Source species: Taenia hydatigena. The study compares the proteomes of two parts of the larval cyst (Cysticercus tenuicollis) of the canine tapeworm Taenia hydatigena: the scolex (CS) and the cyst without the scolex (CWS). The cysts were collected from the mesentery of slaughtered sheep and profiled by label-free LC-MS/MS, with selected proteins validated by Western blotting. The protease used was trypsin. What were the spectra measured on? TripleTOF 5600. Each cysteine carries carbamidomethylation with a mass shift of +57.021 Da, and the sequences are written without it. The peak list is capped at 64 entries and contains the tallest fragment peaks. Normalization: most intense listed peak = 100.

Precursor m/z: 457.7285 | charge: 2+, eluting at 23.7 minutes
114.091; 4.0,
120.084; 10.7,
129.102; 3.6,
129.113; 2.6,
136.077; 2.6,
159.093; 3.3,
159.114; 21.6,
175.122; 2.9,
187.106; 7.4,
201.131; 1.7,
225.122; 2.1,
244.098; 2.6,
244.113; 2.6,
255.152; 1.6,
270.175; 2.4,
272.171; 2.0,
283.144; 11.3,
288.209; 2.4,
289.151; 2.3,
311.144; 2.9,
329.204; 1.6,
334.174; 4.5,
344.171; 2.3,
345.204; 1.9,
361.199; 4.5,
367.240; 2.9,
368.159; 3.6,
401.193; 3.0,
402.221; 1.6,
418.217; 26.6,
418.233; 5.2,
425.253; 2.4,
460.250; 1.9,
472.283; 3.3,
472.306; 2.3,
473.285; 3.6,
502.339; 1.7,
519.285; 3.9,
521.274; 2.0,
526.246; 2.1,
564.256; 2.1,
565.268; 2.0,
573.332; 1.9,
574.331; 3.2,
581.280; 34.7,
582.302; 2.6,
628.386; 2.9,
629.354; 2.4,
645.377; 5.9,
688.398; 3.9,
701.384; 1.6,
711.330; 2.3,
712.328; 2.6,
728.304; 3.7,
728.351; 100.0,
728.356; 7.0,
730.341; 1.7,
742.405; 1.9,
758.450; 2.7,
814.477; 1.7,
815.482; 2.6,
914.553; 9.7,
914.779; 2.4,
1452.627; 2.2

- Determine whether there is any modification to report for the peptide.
  No modifications to list.

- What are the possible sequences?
  SVFYGWR
Reliability: high

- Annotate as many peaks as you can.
  175.122 [y1]; 361.199 [y2]; 418.217 [y3]; 581.280 [y4]; 728.351 [y5]; 187.106 [b2]; 334.174 [b3]; 344.171 [y2-NH3]; 401.193 [y3-NH3]; 564.256 [y4-NH3]; 711.330 [y5-NH3]; 159.114 [a2]; 368.159 [internal FYG]; 120.084 [Imm-F]; 129.113 [Imm-R]; 136.077 [Imm-Y]; 159.093 [Imm-W]

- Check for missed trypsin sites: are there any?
  No site was missed.

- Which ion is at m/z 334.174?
  m/z 334.174 is b3: the first 3 residues (SVF), charge 1+.

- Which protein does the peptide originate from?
  Basement membrane-specific heparan sulfate proteoglycan core protein (TcWFU_005152, A0ABR4QRE0, Taenia crassiceps), residues 6807 to 6813.

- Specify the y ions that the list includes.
  y1, y2, y3, y4 and y5.